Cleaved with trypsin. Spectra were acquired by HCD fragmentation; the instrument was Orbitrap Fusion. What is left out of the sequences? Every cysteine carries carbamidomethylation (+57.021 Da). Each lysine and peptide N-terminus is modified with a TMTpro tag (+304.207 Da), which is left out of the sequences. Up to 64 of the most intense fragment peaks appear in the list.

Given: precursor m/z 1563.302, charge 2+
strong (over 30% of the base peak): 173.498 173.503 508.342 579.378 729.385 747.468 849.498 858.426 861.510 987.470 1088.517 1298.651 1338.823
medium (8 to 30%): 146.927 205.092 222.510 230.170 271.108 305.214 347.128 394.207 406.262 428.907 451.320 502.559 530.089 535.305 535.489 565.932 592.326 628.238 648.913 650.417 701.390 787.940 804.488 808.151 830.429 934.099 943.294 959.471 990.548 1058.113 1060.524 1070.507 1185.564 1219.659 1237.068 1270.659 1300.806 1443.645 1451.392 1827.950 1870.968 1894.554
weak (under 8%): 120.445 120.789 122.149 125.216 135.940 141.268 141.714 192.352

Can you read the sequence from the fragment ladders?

The 2+ precursor at m/z 1563.302 corresponds to a neutral mass of 3124.589 Da.

y ladder, read from the C-terminal end, beginning with water plus a proton (19.018):
y1 451.320: +432.302 = K(+304.21)
y2 508.342: +57.022 = G
y3 579.378: +71.036 = A
y4 650.417: +71.039 = A
y5 747.468: +97.051 = P
y6 804.488: +57.020 = G
y7 861.510: +57.022 = G
y8 990.548: +129.038 = E
y10 1219.659: +229.111 = a gap (could be Q + T, in either order)
y 1827.950: +608.291 = residues not identified by this step
MH+ exceeds the last y ion by 1297.65, corresponding to residues not identified by this step

Start at 1.007 (a proton) and follow the b series from the N-terminus:
b1 406.262: +405.255 = T with the terminal +304.21
b2 535.305: +129.043 = E
b3 592.326: +57.021 = G
b4 729.385: +137.059 = H
b5 858.426: +129.041 = E
b6 987.470: +129.044 = E
b7 1088.517: +101.047 = T
b8 1185.564: +97.047 = P
b9 1298.651: +113.087 = L/I

Putting the steps together: TEGHEETPL{608.291}{229.111}EGGPAAGK. This is not a full sequence. Each L may be isoleucine.

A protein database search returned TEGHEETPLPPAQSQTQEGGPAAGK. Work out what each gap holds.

Gap 608.291 -> PPAQSQ (608.292)
Gap 229.111 -> TQ (229.106)
The peptide's calculated mass is 3124.592 Da.

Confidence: confident
Annotated peaks: 987.47 = b6, 858.43 = b5, 508.34 = y2, 1088.52 = b7, 861.51 = y7, 729.39 = b4, 1298.65 = b9, 747.47 = y5, 579.38 = y3, 701.39 = a4, 1270.66 = a9, 804.49 = y6, 535.31 = b2, 1070.51 = b7-H2O, 406.26 = b1, 1185.56 = b8, 451.32 = y1, 305.21 = intact tag, 959.47 = a6, 592.33 = b3, 830.43 = a5, 1827.95 = y16, 394.21 = internal PPAQ, 990.55 = y8, 1060.52 = a7, 1219.66 = y10, 650.42 = y4